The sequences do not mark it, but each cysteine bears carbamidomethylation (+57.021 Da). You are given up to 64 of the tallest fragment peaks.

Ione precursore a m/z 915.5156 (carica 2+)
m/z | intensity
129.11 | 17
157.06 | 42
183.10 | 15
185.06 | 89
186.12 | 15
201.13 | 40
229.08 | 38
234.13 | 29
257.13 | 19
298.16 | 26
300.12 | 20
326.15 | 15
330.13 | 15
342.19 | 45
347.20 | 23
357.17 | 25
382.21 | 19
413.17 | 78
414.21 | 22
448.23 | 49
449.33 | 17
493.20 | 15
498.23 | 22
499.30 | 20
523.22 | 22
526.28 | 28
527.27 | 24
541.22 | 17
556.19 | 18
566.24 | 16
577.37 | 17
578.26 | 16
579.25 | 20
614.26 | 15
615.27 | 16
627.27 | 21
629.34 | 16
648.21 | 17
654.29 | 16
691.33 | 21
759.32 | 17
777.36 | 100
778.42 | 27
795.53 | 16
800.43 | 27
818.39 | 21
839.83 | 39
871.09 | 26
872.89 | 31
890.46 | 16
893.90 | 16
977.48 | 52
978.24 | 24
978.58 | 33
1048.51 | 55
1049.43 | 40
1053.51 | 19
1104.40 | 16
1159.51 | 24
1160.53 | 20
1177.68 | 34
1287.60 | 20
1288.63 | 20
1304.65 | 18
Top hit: ALLDLQQASISLETLSK
Confidence: 99%
Monoisotopic mass: 1829.0146 Da | Mass error: +1.1 ppm | Matched intensity: 53% | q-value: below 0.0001 | From protein: Spermatogenesis-associated protein 20-like TRX domain-containing protein (Tery_0863, Q117Q5) | Taxon: Trichodesmium erythraeum | Precursor neutral mass: 1829.017 Da
Ions assigned:
129.11 → y1-H2O
157.06 → a2
185.06 → b2
234.13 → y2
298.16 → b3
330.13 → y3-NH3
347.20 → y3
413.17 → b4
414.21 → b4+i
448.23 → y4
449.33 → y4+i
498.23 → a5
526.28 → b5
577.37 → y5
654.29 → b6
759.32 → y7-H2O
777.36 → y7
778.42 → y7+i
890.46 → y8
977.48 → y9
1048.51 → y10
1049.43 → y10+i
1053.51 → b10
1159.51 → y11-NH3
1160.53 → y11-NH3+i
1287.60 → y12-NH3
1288.63 → y12-NH3+i
1304.65 → y12

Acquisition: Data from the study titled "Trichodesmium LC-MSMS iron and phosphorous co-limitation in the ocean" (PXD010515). Source species: Trichodesmium erythraeum IMS101. The sample: strain: IMS101. Cleaved with trypsin. Data acquired on Orbitrap Fusion. The fragment scans are low resolution (about ±0.5 m/z).